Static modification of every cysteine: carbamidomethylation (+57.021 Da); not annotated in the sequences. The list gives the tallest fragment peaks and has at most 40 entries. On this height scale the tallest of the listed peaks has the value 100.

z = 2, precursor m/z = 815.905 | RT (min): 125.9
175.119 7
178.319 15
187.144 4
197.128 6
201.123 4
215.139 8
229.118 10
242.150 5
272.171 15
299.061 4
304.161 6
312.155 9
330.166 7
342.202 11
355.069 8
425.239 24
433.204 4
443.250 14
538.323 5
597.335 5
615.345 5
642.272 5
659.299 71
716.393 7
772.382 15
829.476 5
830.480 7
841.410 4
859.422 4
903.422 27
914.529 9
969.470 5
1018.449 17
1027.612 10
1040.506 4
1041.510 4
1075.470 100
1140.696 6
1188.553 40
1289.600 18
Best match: LDLTLGDMIPEEER
Assignment confidence: 0.99
Other candidates: none
Modifications: none; Formula: C69H115N17O26S; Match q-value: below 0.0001; Precursor neutral mass: 1629.795 Da
Fragment assignments:
175.119 7 y1+
178.319 15 ?
187.144 4 int(LT-CO)
197.128 6 int(LT-H2O)
201.123 4 a2+
215.139 8 int(LT)
229.118 10 b2+
242.150 5 ?
272.171 15 ?
299.061 4 ?
304.161 6 y2+
312.155 9 int(DLT-H2O)
330.166 7 int(DLT)
342.202 11 b3+
355.069 8 ?
425.239 24 b4-H2O+
433.204 4 y3+
443.250 14 b4+
538.323 5 b5-H2O+
597.335 5 ?
615.345 5 ?
642.272 5 y5-NH3+
659.299 71 y5+
716.393 7 ?
772.382 15 y6+
829.476 5 ?
830.480 7 ?
841.410 4 b8-H2O+
859.422 4 b8+
903.422 27 y7+
914.529 9 ?
969.470 5 ?
1018.449 17 y8+
1027.612 10 ?
1040.506 4 ?
1041.510 4 ?
1075.470 100 y9+
1140.696 6 ?
1188.553 40 y10+
1289.600 18 y11+
Apparently also in the isolation window: YSQLLLVVTGPLGSGK (2+, m/z 816.47): y7+ (615.345), y8+ (716.393), y10+ (914.529), y11+ (1027.612), y12+ (1140.696)

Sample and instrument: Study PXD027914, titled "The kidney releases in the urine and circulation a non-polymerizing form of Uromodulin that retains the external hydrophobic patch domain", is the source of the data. For digestion, trypsin was used. Fragmentation technique: HCD.